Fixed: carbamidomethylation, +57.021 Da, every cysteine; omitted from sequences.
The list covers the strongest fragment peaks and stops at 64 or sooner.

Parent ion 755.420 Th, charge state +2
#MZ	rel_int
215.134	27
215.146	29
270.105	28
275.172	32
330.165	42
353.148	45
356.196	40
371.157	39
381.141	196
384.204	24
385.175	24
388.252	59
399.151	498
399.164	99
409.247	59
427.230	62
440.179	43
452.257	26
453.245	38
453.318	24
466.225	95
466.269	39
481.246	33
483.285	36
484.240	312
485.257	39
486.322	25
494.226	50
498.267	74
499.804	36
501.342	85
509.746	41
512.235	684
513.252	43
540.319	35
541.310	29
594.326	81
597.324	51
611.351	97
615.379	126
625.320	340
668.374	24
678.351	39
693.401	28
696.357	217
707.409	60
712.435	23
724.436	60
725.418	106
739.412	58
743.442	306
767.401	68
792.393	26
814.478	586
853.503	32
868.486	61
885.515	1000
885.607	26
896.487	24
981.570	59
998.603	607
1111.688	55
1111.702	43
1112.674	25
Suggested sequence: (pyro)-QASEILAAQNLLQK (near certain)
Modifications: cyclisation to pyroglutamate on the N-terminus | Molecular formula: C66H112N18O22 | Calculated mass: 1508.8199 Da | Intensity explained: 78% | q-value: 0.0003 | Protein match: Uveal autoantigen with coiled-coil domains and ankyrin repeats (Uaca, Q8CGB3) | Taxon: Mus musculus | Observed mass: 1508.825 Da
Assignments:
885.515 → y(8)
512.235 → b(5)
998.603 → y(9)
814.478 → y(7)
399.151 → b(4)
625.320 → b(6)
484.240 → a(5)
743.442 → y(6)
696.357 → b(7)
381.141 → b(4)-H2O
615.379 → y(5)
501.342 → y(4)
767.401 → b(8)
427.230 → internal AQNL
868.486 → y(8)-NH3
981.570 → y(9)-NH3
388.252 → y(3)
1111.688 → y(10)
597.324 → a(6)
494.226 → b(5)-H2O
330.165 → internal SEI
356.196 → internal QNL
678.351 → b(7)-H2O
371.157 → a(4)
499.804 → y(9) 2+
275.172 → y(2)
270.105 → b(3)

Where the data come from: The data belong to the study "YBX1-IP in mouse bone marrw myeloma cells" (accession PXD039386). The sample was prepared from Mus musculus. Proteins interacting with YBX1 were immunoprecipitated from total lysate of mouse bone marrow myeloma cells using a YBX1 antibody and identified by mass spectrometry. Digest: trypsin. Acquired on Q Exactive HF with CID.